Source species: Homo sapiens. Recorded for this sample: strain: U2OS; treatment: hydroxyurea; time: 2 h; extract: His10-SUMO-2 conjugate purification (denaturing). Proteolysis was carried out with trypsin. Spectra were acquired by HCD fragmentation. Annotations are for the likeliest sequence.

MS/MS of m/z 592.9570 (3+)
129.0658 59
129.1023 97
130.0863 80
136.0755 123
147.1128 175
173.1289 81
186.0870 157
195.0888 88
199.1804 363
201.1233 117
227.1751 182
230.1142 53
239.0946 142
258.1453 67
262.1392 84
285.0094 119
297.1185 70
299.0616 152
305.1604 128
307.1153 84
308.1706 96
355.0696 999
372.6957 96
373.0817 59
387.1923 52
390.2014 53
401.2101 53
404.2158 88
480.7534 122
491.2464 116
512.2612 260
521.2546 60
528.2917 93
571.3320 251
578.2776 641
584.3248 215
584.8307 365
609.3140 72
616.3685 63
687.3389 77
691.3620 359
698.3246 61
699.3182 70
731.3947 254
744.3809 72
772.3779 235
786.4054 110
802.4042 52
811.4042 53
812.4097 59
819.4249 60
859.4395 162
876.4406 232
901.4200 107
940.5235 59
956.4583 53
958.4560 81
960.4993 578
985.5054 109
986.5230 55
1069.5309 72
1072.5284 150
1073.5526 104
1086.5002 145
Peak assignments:
* 129.10 = y_1-H2O
* 130.09 = y_1-NH3
* 136.08 = immonium Y
* 147.11 = y_1
* 195.09 = b_2
* 262.14 = y_2
* 305.16 = b_6 2+
* 308.17 = b_3
* 390.20 = y_3
* 401.21 = y_7-H2O 2+
* 491.25 = y_4
* 512.26 = b_5
* 578.28 = y_5
* 609.31 = b_6
* 691.36 = y_6
* 744.38 = a_7
* 772.38 = b_7
* 819.42 = y_7
* 876.44 = y_8
* 901.42 = b_8
* 1086.50 = b_10
Rank 1: GHIFGPYEGQISTQDK (99%)
Theoretical neutral mass: 1775.8479 Da
Precursor mass error: +0.7 ppm
Source protein: PR domain-containing protein 11 (PRDM11, Q9NQV5)
Residues the ladder does not order: G1-H2, F4-G5
Likely co-fragmented peptide: LLTQDLVQEK (2+), giving b_2 227.18, y_3 404.22, y_5 616.37, y_6 731.39, y_8 960.50